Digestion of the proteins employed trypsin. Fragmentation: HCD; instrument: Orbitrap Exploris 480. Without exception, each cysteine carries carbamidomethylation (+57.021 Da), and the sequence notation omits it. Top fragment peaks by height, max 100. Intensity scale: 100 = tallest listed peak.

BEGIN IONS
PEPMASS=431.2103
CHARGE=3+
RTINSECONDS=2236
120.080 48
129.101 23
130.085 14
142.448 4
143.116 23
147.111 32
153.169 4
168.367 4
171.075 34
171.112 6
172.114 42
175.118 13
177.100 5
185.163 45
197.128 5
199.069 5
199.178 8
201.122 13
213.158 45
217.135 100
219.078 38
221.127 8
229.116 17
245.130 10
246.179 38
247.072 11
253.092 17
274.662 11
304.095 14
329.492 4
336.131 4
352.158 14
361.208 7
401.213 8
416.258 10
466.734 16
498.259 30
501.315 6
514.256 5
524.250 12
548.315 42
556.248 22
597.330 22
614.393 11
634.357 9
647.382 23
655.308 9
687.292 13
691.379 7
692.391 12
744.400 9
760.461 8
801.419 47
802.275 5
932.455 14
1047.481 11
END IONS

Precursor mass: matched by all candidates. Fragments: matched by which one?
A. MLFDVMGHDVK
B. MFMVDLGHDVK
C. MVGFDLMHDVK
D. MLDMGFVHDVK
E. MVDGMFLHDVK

D (MLDMGFVHDVK).

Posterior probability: 0.99
Ions assigned: 120.080 -> Imm-F; 129.101 -> y1-18; 130.085 -> y1-17; 147.111 -> y1; 201.122 -> internal LD-28; 217.135 -> a2; 219.078 -> internal DM-28; 229.116 -> internal LD; 245.130 -> b2; 246.179 -> y2; 247.072 -> internal DM; 253.092 -> internal HD; 304.095 -> internal DMG; 352.158 -> internal VHD; 361.208 -> y3; 401.213 -> y7^2+; 466.734 -> y8^2+; 498.259 -> y4; 524.250 -> y9^2+; 597.330 -> y5; 744.400 -> y6; 801.419 -> y7; 932.455 -> y8; 1047.481 -> y9